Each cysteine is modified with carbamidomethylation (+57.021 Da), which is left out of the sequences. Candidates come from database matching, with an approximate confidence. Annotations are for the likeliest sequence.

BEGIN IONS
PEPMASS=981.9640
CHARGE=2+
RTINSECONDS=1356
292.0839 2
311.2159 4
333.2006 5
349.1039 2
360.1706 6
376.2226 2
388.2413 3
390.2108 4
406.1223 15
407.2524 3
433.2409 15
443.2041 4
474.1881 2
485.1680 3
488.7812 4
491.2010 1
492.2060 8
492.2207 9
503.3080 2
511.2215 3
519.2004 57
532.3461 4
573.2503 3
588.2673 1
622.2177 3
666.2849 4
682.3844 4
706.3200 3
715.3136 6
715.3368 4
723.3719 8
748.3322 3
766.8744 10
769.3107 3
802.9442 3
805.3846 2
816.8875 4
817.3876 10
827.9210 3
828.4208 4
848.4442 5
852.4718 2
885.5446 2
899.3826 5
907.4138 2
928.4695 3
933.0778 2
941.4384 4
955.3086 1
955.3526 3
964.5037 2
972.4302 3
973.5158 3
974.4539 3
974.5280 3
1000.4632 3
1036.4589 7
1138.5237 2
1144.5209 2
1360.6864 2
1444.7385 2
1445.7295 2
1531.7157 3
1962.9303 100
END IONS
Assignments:
* 390.2108 = y3 +GWK
* 907.4138 = y8
* 1036.4589 = y9 +E
* 1444.7385 = y13
* 292.0839 = b2 +MC
* 349.1039 = b3 +G
* 406.1223 = b4 +G
* 519.2004 = b5 +I
* 715.3368 = b7 +PV
* 828.4208 = b8 +I
* 827.9210 = y16-NH3 2+
* 1962.9303 = precursor
* 1445.7295 = y13 M+1
Peptide: MCGGIPVIVETTAEN(deam)GWK [tentative, 45%]; other [tentative, 55%]
Measured neutral mass: 1961.913 Da

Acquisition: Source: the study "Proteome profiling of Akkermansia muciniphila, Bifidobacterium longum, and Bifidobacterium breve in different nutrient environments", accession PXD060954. The analysed material came from Akkermansia muciniphila ATCC BAA-835. The sample: strain: ATCC BAA-835; treatment: monoculture; medium: BHI base medium; material: cell pellet; time: 24 h. Protease used: trypsin. Data were collected on timsTOF Pro.